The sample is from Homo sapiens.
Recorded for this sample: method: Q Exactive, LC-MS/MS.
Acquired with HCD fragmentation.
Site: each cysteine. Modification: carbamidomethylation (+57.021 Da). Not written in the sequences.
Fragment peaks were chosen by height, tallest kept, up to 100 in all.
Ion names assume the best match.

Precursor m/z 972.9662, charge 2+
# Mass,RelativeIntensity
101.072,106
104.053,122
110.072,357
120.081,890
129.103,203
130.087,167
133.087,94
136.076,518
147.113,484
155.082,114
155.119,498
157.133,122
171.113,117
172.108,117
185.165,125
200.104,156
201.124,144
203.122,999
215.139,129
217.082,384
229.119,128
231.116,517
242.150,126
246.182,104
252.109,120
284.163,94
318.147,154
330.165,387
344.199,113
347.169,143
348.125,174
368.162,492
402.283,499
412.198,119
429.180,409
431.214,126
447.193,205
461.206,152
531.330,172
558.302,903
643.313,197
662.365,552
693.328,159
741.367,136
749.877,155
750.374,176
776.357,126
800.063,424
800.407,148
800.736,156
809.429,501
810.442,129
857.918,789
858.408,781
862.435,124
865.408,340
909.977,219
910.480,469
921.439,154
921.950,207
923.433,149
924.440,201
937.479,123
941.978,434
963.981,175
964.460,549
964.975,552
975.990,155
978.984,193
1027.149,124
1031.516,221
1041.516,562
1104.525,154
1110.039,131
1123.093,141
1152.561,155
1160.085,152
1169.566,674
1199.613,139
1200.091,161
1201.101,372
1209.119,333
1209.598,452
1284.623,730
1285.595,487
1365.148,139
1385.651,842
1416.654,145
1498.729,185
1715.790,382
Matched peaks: 147.113 -> y1 +K; 246.182 -> y2 +V; 402.283 -> y3 +R; 531.330 -> y4 +E; 662.365 -> y5 +M; 809.429 -> y6 +F; 910.480 -> y7 +T; 1041.516 -> y8 +M; 1169.566 -> y9 +Q; 1284.623 -> y10 +D; 1385.651 -> y11 +T; 693.328 -> y11(2+); 1498.729 -> y12 +L; 749.877 -> y12(2+); 857.918 -> y14(2+) +SE; 923.433 -> y15(2+) +M; 231.116 -> b2 +VM; 318.147 -> b3 +S; 447.193 -> b4 +E; 776.357 -> b7 +LTD; 129.103 -> y1-H2O; 130.087 -> y1-NH3; 1152.561 -> y9-NH3; 741.367 -> y12-NH3(2+); 429.180 -> b4-H2O; 643.313 -> b6-H2O; 203.122 -> a2; 964.460 -> precursor-NH3(2+); 215.139 -> internal LT; 217.082 -> internal SE; 330.165 -> internal SEL; 348.125 -> internal MSE; 431.214 -> internal SELT; 461.206 -> internal MSEL; 101.072 -> imm(Q); 104.053 -> imm(M); 120.081 -> imm(F); 750.374 -> y12(2+) M+1
Peptide: VMSELTDQMTFMERVK
Match confidence: 0.99
Chemical formula: C82H137N21O27S3 | Theoretical neutral mass: 1943.9155 Da | Explained intensity: 52% | Cleavages seen: 15 of 15 | Protein: UDP-glucuronosyltransferase 2B7 (UGT2B7, P16662) | Location: 197-212 | Taxon: Homo sapiens | Order not shown by the fragments: none